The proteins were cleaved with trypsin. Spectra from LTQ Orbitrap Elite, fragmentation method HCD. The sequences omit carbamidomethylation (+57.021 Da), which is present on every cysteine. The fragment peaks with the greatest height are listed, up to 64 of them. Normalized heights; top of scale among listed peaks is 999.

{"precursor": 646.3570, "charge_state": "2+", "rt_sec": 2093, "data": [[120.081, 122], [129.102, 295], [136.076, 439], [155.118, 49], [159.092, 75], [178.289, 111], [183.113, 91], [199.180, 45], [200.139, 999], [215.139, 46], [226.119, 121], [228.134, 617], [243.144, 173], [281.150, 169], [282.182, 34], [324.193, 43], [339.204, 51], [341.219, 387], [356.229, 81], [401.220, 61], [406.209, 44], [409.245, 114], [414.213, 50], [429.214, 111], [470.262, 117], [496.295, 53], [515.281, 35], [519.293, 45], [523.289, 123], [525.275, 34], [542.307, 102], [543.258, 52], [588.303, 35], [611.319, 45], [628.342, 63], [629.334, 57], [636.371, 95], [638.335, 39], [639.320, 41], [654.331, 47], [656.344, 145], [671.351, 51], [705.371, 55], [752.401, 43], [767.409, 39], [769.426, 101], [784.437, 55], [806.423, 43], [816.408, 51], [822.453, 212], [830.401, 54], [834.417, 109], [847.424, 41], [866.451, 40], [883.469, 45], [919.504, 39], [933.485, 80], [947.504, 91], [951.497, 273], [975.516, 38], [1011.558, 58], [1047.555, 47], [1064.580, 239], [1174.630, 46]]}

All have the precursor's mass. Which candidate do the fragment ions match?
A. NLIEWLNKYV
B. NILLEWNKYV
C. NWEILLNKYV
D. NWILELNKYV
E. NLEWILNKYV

Best fit: A

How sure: secure, 99%
Peaks accounted for: imm Y 136.076 | imm W 159.092 | a2 200.139 | b2 228.134 | NK internal 243.144 | y2 281.150 | b3-NH3 324.193 | b3 341.219 | LNK internal 356.229 | NKY internal 406.209 | y3 409.245 | WLN internal 414.213 | IEW internal 429.214 | b4 470.262 | LNKY internal 519.293 | y4 523.289 | WLNK internal 542.307 | EWLN internal 543.258 | y5 636.371 | b5-H2O 638.335 | b5-NH3 639.320 | b5 656.344 | b6-NH3 752.401 | b6 769.426 | y6 822.453 | b7-NH3 866.451 | b7 883.469 | y7-H2O 933.485 | y7 951.497 | b8 1011.558 | y8-NH3 1047.555 | y8 1064.580 | b9 1174.630